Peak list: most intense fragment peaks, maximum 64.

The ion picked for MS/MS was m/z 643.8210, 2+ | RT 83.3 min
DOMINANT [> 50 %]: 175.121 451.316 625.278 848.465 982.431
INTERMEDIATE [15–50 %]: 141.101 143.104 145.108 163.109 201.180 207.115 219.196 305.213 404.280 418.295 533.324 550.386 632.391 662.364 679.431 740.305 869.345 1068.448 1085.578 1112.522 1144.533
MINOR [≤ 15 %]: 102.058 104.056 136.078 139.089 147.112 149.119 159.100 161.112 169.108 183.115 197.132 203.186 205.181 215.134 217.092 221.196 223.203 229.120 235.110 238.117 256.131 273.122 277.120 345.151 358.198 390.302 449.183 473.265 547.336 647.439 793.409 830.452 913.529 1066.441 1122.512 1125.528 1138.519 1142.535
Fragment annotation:
- 175.121: y1 +R
- 625.278: y5
- 740.305: y6 +D
- 869.345: y7 +E
- 418.295: b1 +(itraq8)-L
- 547.336: b2 +E
- 662.364: b3 +D
- 793.409: b4 +M
- 1112.522: b7 +GFD
- 273.122: y2-NH3
- 390.302: a1
- 104.056: imm M
- 305.213: cleaved tag
Peptide call: (itraq8)-LEDMGFDR
Est. probability: 98%
Also possible: none close
PTMs: an iTRAQ 8-plex tag on the N-terminus
Molecular formula: C48[13C]7H87N14[15N]O18S
Monoisotopic mass: 1285.6279 Da
Bond coverage: 5 of 7
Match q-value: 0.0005
Precursor neutral mass: 1285.627 Da
Order not shown by the fragments: G5-D7

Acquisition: Species in the dataset: Lupinus albus and Lupinus mutabilis. enzyme=trypsin. Analysis was carried out on Q Exactive.